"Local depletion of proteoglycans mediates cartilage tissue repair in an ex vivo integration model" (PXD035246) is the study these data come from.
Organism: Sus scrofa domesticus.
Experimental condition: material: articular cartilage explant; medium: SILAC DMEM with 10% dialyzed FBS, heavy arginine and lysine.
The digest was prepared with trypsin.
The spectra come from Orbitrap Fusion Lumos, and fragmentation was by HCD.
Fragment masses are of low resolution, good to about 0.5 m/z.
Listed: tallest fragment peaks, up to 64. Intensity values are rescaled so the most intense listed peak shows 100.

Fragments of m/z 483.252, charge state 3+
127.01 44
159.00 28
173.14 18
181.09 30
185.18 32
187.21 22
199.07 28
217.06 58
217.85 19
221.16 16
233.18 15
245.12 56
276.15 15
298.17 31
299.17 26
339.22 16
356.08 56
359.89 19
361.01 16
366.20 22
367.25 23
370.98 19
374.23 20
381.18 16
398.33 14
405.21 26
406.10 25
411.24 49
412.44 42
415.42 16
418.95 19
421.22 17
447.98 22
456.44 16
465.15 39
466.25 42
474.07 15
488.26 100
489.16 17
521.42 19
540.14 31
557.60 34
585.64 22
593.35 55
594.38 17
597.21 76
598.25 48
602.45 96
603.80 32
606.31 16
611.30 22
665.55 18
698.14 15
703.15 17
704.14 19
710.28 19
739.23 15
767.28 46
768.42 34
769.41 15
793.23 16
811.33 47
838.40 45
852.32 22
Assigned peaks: 185.18 y1; 298.17 y2; 411.24 y3; 540.14 y4; 597.21 y5; 710.28 y6; 767.28 y7; 838.40 y8; 488.26 y9²⁺; 602.45 y11²⁺; 245.12 b2; 374.23 b3; 217.06 a2; 356.08 y6²⁺ or b3-H2O
Match: DEEVHAGLGELLR(+10) [high]
Modified residues: a heavy SILAC label on R13
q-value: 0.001
Order not shown by the fragments: D1-E2